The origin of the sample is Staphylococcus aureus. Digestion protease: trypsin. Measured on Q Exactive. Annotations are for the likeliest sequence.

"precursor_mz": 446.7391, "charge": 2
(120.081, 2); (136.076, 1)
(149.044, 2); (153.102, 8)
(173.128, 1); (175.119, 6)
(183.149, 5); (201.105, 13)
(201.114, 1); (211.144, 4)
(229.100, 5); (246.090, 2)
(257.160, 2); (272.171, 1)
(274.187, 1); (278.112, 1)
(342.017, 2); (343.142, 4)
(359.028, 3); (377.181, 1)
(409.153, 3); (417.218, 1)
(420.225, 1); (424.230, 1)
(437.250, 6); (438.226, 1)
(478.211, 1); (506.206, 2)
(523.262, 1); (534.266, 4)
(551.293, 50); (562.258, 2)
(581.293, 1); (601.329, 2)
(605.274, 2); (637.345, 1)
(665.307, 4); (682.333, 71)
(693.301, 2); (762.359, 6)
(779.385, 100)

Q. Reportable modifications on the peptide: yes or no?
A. No, none.

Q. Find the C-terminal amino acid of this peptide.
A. Arginine, symbol R.

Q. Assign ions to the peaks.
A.
175.119,y1 +R
274.187,y2 +V
437.250,y3 +Y
551.293,y4 +N
682.333,y5 +M
779.385,y6 +P
211.144,b2 +LP
257.160,y2-NH3
420.225,y3-NH3
534.266,y4-NH3
665.307,y5-NH3
762.359,y6-NH3
183.149,a2
438.226,precursor-NH3++
201.105,internal PM-CO
229.100,internal PM
246.090,internal MN
278.112,internal NY
343.142,internal PMN
377.181,internal NYV
409.153,internal MNY
506.206,internal PMNY
605.274,internal PMNYV
136.076,imm(Y)

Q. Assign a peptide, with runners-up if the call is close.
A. LPMNYVR, 0.99

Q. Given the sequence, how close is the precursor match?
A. The m/z should be 446.7391 in theory, so the error is 0.0 ppm.

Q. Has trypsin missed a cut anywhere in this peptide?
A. None present.

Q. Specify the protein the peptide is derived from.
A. Orotate phosphoribosyltransferase (pyrE, P65916), residues 88 to 94.

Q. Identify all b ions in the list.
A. b2.